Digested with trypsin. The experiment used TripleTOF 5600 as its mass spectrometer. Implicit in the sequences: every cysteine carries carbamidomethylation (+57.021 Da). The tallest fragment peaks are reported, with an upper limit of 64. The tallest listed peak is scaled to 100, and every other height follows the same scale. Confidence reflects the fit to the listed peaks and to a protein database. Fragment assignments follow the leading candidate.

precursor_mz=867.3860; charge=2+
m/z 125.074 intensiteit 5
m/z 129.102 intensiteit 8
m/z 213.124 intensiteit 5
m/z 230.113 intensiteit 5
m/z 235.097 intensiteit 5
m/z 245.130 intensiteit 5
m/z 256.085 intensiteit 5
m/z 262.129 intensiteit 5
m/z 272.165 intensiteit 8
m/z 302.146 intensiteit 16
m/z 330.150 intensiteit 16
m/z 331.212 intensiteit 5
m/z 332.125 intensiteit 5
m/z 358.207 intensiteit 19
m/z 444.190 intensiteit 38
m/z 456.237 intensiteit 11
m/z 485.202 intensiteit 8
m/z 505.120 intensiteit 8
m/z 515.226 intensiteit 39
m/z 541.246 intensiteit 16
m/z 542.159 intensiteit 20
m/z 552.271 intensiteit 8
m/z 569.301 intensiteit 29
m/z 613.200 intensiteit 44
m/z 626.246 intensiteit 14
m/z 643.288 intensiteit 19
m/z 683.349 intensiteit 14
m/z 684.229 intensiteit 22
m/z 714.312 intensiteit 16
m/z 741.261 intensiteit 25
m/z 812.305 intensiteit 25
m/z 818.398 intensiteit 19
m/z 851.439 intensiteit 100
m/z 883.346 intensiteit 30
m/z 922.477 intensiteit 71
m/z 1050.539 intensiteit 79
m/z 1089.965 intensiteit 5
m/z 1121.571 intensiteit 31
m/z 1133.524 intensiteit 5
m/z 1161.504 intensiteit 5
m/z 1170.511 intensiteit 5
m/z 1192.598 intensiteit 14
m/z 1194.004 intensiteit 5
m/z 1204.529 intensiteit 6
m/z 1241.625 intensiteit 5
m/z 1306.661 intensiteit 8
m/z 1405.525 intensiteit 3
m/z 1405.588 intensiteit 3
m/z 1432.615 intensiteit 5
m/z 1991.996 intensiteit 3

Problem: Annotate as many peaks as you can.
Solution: 129.102 [y1-H2O]; 330.150 [b3-H3PO4]; 358.207 [y3]; 444.190 [b4-H3PO4]; 515.226 [b5-H3PO4]; 542.159 [b4]; 552.271 [y5-NH3]; 569.301 [y5]; 613.200 [b5]; 643.288 [b7-H3PO4]; 683.349 [y6]; 684.229 [b6]; 714.312 [b8-H3PO4]; 741.261 [b7]; 812.305 [b8]; 818.398 [precursor-H3PO4(2+)]; 851.439 [y8]; 883.346 [b9]; 922.477 [y9]; 1050.539 [y11]; 1121.571 [y12]; 1192.598 [y13]; 1306.661 [y14]

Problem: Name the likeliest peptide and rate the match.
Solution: [Acetyl]-AS[Phospho]FNAAGAAPANPNPNK - 99%

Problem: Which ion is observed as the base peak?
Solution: That's y8 at m/z 851.439, in other words the last 8 residues (PANPNPNK), charge 1+.

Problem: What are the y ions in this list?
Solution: y3, y5, y6, y8, y9, y11, y12, y13 and y14.

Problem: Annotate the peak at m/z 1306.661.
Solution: The ion at m/z 1306.661 is y14, corresponding to the last 14 residues (NAAGAAPANPNPNK), charge 1+.

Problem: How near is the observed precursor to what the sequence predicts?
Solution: A theoretical m/z of 867.3858 puts the error at +0.2 ppm.